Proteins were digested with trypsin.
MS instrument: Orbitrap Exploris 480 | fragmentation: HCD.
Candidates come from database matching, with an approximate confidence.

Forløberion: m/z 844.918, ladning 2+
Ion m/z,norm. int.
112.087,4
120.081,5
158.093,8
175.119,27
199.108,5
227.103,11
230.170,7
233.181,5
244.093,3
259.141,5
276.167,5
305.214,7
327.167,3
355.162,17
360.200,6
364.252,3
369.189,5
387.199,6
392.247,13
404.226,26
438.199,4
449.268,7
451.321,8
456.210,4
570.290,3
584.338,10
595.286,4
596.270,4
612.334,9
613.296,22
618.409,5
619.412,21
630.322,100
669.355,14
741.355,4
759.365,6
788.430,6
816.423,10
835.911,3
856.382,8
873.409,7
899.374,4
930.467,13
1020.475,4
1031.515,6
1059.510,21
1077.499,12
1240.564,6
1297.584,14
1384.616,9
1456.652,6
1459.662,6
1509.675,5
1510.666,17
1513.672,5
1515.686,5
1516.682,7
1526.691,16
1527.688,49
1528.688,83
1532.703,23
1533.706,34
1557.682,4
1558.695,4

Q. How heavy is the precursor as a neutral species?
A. By the relation M = (m/z − 1.00728) × 2, M is 1687.821 Da.

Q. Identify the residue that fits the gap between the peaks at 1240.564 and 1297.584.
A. Measured gap 57.020 versus residue mass 57.021: a match to glycine (G).

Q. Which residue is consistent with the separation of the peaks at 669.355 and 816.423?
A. Measured gap 147.068 versus residue mass 147.068: a match to phenylalanine (F).

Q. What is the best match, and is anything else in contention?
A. [+304.2071]-SGYGFNEPEQTR
Est. probability: 99%

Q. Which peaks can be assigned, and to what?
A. 112.087 imm(R-NH3), 120.081 imm(F), 158.093 y1-NH3, 175.119 y1, 199.108 EP-CO internal, 227.103 EP internal, 244.093 NE internal, 259.141 y2-NH3, 276.167 y2, 305.214 tag ion, 355.162 PEQ internal, 364.252 a1, 387.199 y3-NH3, 392.247 b1, 404.226 y3, 449.268 b2, 456.210 PEQT internal, 584.338 a3, 612.334 b3, 613.296 y5-NH3, 630.322 y5, 669.355 b4, 741.355 y6-H2O, 759.365 y6, 788.430 a5, 816.423 b5, 835.911 p-H2O^2+, 856.382 y7-NH3, 873.409 y7, 930.467 b6, 1020.475 y8, 1031.515 a7, 1059.510 b7, 1077.499 y9, 1240.564 y10, 1297.584 y11